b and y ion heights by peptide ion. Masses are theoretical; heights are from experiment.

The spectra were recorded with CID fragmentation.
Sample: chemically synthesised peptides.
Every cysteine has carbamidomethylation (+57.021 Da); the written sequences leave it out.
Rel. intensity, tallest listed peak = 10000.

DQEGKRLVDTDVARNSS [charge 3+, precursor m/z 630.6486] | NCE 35
(193.082 78) [y2]  (232.117 2) [y4 2+]  (244.093 1283) [b2]  (307.125 48) [y3]  (317.169 85) [y6 2+]
(357.680 154) [b6 2+]  (373.135 606) [b3]  (374.683 211) [y7 2+]  (414.222 268) [b7 2+]  (425.207 149) [y8 2+]
(430.157 235) [b4]  (463.226 583) [y4]  (463.756 1506) [b8 2+]  (532.254 270) [y10 2+]  (534.263 4299) [y5]
(558.252 934) [b5]  (571.794 1036) [b10 2+]  (588.796 402) [y11 2+]  (633.331 1462) [y6]  (666.847 894) [y12 2+]
(678.841 507) [b12 2+]  (714.353 551) [b6]  (714.360 551) [b13 2+]  (730.894 799) [y13 2+]  (748.358 2054) [y7]
(759.405 7563) [y14 2+]  (792.410 778) [b14 2+]  (823.926 10000) [y15 2+]  (827.437 294) [b7]  (849.406 6196) [y8]
(849.432 6196) [b15 2+]  (887.956 159) [y16 2+]  (892.948 569) [b16 2+]  (926.505 360) [b8]  (964.433 2607) [y9]
(1041.532 337) [b9]  (1063.501 338) [y10]  (1142.580 36) [b10]  (1176.585 151) [y11]  (1257.607 80) [b11]
(1356.675 4) [b12]  (1427.713 3) [b13]

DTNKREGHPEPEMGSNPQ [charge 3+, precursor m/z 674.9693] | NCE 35
(217.082 7) [b2]  (230.114 2) [b4 2+]  (244.129 1140) [y2]  (331.125 10) [b3]  (358.172 74) [y3]
(372.685 22) [b6 2+]  (445.204 6) [y4]  (459.220 3) [b4]  (469.726 238) [b8 2+]  (502.226 46) [y5]
(518.252 30) [b9 2+]  (582.773 371) [b10 2+]  (615.321 12) [b5]  (631.300 133) [b11 2+]  (633.266 74) [y6]
(640.272 59) [y12 2+]  (695.821 211) [b12 2+]  (704.794 8) [y13 2+]  (744.363 27) [b6]  (761.341 254) [b13 2+]
(762.309 52) [y7]  (782.844 12) [y14 2+]  (789.852 174) [b14 2+]  (801.385 23) [b7]  (833.368 363) [b15 2+]
(846.892 31) [y15 2+]  (859.361 135) [y8]  (890.389 10000) [b16 2+]  (903.913 25) [y16 2+]  (938.444 185) [b8]
(938.916 185) [b17 2+]  (954.437 7) [y17 2+]  (1035.497 14) [b9]  (1085.457 89) [y10]  (1164.539 21) [b10]
(1261.592 2) [b11]  (1390.635 1) [b12]

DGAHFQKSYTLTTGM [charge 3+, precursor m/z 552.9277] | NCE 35
(173.056 19) [b2]  (191.079 18) [b4 2+]  (207.080 1247) [y2]  (244.093 36) [b3]  (308.127 1338) [y3]
(381.152 89) [b4]  (392.690 131) [b7 2+]  (409.175 1029) [y4]  (436.206 204) [b8 2+]  (501.252 112) [y9 2+]
(517.738 1198) [b9 2+]  (522.259 543) [y5]  (528.220 279) [b5]  (565.282 52) [y10 2+]  (568.262 1118) [b10 2+]
(623.307 425) [y6]  (624.804 2219) [b11 2+]  (638.816 34) [y11 2+]  (656.279 476) [b6]  (675.328 4490) [b12 2+]
(725.852 5352) [b13 2+]  (742.864 116) [y13 2+]  (754.362 10000) [b14 2+]  (771.375 113) [y14 2+]  (784.374 54) [b7]
(786.370 84) [y7]  (871.406 21) [b8]  (873.402 83) [y8]  (1001.497 5) [y9]  (1034.469 16) [b9]
(1129.556 1) [y10]  (1135.517 6) [b10]  (1248.601 2) [b11]